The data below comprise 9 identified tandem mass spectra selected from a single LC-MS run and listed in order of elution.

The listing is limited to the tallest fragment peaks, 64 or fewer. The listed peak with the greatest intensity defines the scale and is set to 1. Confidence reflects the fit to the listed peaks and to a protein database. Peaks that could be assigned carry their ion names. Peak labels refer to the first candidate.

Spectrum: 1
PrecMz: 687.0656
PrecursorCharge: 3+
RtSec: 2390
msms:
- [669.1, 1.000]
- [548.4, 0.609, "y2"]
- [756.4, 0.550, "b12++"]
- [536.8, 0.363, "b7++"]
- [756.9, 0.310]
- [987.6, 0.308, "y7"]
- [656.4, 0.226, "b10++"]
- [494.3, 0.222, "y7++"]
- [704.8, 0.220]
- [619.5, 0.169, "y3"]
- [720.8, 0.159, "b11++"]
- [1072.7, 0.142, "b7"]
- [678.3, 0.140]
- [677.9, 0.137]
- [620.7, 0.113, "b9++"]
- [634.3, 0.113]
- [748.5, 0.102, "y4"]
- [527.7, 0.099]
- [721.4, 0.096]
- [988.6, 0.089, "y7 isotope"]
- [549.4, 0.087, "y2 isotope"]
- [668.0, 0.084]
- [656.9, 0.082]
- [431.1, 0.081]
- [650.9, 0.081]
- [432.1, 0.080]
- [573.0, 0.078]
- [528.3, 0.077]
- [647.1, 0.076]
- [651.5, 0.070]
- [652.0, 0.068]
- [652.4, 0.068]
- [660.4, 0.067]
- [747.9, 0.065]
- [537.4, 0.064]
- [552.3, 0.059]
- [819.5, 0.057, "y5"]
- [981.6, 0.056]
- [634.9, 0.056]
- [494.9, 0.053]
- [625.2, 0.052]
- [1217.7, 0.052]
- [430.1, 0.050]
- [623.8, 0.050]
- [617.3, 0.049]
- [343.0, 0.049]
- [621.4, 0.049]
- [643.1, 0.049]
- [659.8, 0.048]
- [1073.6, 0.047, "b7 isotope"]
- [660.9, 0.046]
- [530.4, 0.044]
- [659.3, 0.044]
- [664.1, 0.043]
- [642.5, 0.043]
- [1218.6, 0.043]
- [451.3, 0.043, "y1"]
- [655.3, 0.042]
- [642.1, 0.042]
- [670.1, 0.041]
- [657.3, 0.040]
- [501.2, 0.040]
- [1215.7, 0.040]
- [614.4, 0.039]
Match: K[TMTpro]PQQQSAPAAEAPK[TMTpro] (confidence 90%); [TMTpro]-KPQQQSAPAAEAPK[TMTpro] (confidence 5%)
Positional isomers that this scan does not fully resolve.

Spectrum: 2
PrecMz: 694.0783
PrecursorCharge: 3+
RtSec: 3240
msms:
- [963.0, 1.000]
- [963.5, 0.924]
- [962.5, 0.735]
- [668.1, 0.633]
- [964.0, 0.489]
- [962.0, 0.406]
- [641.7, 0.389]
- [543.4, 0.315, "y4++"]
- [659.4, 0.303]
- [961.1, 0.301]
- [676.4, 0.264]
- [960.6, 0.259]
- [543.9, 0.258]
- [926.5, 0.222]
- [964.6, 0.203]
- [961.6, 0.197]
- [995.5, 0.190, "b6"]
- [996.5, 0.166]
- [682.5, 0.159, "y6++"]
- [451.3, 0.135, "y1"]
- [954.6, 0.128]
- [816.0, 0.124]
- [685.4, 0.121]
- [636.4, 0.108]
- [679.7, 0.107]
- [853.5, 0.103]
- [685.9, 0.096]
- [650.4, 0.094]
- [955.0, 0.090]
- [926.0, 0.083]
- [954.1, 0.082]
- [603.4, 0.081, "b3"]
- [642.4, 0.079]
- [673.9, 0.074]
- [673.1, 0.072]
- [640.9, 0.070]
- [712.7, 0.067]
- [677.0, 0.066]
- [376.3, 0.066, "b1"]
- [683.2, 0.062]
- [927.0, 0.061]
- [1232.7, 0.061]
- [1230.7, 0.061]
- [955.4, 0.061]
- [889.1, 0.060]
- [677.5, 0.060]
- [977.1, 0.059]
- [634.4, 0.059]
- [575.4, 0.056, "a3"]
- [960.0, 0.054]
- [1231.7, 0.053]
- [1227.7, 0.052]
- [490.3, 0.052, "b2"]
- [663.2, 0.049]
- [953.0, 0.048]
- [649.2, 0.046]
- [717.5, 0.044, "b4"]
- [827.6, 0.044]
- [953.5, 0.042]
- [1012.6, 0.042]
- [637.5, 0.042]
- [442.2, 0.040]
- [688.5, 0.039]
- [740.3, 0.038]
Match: [TMTpro]-ANINYDTTK[TMTpro]K[TMTpro] (confidence 90%)

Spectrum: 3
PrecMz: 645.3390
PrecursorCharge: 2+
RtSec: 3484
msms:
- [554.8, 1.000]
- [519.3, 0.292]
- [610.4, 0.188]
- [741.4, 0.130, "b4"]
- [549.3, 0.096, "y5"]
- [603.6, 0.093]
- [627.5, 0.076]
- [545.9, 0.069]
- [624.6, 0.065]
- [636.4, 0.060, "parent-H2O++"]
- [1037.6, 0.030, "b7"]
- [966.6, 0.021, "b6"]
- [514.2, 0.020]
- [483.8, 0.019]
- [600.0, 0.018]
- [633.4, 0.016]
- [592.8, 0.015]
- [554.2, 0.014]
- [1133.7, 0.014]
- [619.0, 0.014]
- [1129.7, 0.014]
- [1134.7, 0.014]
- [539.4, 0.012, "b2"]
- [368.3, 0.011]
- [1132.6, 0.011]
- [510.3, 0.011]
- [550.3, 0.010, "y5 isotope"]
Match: [TMTpro]-AYTTPQAAY (confidence 90%)

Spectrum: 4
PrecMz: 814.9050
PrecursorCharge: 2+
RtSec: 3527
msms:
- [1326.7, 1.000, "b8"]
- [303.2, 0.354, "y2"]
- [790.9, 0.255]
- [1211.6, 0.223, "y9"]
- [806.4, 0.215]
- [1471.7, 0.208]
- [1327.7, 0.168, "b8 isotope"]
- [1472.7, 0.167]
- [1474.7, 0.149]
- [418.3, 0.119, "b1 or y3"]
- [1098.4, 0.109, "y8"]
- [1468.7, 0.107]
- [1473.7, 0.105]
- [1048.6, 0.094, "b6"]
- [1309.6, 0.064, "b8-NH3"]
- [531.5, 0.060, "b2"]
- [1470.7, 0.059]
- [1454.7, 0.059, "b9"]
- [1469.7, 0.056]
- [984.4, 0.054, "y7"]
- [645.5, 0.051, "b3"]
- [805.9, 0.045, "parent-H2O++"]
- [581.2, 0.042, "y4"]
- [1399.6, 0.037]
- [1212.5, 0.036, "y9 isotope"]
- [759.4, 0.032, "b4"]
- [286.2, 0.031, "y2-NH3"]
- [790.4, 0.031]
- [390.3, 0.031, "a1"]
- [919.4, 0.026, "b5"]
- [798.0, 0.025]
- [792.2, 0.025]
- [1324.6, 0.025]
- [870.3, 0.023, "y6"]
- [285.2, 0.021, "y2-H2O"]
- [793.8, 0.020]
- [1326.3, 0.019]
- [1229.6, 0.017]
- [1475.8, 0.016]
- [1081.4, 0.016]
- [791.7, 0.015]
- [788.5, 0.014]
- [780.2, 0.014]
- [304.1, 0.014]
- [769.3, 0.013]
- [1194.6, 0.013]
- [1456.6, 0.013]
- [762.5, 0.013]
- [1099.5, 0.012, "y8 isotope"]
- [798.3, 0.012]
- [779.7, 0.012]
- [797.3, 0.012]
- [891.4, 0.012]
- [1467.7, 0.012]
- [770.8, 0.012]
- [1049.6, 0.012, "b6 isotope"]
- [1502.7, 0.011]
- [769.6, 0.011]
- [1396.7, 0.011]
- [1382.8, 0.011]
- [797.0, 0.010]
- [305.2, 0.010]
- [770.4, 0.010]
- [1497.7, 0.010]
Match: [TMTpro]-LLNNC[Carbamidomethyl]EYDQR (confidence 99%)

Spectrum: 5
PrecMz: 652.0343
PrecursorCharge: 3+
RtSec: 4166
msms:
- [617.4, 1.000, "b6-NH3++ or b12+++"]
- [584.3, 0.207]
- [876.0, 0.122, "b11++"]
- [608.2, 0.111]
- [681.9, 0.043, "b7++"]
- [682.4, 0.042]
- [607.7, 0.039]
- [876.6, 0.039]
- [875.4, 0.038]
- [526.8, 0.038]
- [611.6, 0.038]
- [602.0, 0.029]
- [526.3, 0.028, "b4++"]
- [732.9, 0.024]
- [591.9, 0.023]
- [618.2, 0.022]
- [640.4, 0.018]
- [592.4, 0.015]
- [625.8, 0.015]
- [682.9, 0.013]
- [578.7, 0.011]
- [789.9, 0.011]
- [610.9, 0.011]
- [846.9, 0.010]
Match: [TMTpro]-K[TMTpro]WGAPTITNDGVS (confidence 99%)

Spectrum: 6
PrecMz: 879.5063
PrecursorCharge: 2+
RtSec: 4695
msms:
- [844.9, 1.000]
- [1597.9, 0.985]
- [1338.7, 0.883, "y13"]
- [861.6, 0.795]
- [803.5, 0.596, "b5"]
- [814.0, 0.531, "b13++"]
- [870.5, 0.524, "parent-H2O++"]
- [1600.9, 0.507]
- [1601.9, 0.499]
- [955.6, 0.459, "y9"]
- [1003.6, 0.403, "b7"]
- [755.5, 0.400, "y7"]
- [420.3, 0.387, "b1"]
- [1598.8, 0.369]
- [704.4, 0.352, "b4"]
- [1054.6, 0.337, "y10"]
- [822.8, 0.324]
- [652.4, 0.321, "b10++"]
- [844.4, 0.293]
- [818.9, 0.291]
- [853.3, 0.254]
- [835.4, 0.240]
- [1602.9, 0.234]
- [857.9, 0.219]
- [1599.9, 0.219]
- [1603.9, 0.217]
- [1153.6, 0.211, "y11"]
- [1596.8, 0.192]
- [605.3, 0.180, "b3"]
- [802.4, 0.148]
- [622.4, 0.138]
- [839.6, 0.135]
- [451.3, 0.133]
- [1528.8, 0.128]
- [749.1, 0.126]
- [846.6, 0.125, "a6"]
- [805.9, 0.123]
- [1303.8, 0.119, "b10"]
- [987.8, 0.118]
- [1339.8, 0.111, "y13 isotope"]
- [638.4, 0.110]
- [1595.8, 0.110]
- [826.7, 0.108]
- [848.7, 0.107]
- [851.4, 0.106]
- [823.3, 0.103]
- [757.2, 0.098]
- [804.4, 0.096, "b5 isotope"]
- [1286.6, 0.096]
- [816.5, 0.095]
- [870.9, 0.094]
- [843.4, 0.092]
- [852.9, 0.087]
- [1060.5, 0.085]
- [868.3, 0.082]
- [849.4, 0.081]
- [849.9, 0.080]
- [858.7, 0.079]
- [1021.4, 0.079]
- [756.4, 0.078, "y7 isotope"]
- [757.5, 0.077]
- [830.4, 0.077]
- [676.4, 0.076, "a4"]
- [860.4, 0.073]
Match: [TMTpro]-DGQVVAESGRPLLL (confidence 99%)

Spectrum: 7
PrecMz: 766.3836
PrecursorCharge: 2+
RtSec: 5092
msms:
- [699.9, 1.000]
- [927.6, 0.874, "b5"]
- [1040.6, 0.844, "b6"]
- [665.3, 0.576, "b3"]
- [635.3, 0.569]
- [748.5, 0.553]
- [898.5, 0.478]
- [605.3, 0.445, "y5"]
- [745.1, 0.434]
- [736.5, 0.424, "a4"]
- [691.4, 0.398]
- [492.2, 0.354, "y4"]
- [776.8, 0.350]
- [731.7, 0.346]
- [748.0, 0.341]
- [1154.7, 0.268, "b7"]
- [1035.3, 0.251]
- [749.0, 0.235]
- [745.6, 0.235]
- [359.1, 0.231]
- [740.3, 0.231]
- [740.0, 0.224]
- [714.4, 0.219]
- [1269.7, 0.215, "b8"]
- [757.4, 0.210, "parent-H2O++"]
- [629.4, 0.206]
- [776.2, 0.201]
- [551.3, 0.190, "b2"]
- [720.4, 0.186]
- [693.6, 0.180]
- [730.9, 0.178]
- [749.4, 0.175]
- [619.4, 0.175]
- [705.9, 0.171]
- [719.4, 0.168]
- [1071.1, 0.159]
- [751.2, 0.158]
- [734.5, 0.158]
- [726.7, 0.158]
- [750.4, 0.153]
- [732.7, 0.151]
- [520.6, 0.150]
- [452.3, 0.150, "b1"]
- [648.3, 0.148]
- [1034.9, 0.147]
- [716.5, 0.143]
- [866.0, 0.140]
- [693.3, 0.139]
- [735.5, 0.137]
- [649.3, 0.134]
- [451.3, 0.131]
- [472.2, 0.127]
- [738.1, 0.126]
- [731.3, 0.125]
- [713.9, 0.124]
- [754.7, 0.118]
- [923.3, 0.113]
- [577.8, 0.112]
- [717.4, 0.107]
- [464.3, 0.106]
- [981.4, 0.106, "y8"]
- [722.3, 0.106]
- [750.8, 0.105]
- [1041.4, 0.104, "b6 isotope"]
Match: [TMTpro]-FVNVYLNDED (confidence 99%)

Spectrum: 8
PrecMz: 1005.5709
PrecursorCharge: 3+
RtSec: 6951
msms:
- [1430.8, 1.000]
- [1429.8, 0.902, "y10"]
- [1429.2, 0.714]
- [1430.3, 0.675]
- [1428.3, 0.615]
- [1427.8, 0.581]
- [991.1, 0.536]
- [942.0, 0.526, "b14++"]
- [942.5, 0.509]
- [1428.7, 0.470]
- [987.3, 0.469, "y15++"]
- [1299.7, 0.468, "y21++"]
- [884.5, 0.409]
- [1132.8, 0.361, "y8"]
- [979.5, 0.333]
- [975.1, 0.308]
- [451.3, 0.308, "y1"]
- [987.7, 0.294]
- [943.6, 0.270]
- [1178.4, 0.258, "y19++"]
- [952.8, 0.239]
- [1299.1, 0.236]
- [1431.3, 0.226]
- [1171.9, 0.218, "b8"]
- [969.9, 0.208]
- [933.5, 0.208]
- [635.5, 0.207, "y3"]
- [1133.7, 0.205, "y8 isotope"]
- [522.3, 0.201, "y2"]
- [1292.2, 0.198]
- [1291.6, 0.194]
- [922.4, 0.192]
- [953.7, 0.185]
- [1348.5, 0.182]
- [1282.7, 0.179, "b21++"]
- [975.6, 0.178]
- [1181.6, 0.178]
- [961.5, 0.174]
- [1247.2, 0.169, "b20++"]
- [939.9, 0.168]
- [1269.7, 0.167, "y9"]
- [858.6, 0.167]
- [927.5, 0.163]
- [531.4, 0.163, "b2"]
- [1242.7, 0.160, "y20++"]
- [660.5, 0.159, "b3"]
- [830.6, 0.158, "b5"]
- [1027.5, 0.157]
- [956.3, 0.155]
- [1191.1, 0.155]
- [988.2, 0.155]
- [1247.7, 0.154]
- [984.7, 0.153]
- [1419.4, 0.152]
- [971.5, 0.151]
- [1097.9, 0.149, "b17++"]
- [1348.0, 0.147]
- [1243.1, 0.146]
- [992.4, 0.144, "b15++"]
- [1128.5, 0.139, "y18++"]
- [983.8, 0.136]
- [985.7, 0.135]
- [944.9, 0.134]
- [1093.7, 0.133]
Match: [TMTpro]-ILEVALVELTEAC[Carbamidomethyl]DTPLSVIAK[TMTpro] with a sodium ion in place of a proton (+21.982 Da); the site is not settled (confidence 90%)

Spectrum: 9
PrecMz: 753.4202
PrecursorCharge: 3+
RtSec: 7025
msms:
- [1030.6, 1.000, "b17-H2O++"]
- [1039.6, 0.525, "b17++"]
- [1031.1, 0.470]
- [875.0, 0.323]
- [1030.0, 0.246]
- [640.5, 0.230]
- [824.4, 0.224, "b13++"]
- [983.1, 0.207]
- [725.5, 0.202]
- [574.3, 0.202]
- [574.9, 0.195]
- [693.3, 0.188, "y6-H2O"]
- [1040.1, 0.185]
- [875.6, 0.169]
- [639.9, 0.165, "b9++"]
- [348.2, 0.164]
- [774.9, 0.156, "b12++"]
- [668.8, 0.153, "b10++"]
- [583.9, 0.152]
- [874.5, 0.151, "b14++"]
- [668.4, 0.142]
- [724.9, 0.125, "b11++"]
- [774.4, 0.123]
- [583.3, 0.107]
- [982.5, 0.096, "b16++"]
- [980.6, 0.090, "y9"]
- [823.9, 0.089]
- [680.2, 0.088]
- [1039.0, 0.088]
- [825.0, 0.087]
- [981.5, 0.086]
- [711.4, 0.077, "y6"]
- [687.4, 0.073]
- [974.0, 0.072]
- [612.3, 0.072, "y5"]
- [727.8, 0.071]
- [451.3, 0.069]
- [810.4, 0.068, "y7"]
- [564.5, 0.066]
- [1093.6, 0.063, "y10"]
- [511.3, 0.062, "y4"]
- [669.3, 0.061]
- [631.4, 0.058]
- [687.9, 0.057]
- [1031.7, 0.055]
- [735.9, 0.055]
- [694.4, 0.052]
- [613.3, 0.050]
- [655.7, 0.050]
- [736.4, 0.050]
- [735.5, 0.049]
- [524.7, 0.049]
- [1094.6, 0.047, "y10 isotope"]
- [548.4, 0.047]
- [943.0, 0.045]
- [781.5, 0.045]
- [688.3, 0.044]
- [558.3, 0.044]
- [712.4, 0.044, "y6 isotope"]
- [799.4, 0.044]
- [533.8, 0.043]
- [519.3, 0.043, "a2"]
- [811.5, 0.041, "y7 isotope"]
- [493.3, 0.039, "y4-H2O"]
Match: [TMTpro]-LEFLGDSVLGLVVTDTLY (confidence 90%)

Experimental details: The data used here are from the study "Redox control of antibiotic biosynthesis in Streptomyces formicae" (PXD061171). The sample was prepared from Streptomyces formicae. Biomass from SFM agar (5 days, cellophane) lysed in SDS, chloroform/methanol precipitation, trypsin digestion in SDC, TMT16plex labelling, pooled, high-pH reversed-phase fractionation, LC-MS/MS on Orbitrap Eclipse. Experimental condition: material: whole-cell biomass; medium: SFM agar; time: 5 days growth. Protease used: trypsin. For these measurements the instrument was Orbitrap Eclipse and fragmentation was done by CID. Fragment tolerance: 0.5 m/z.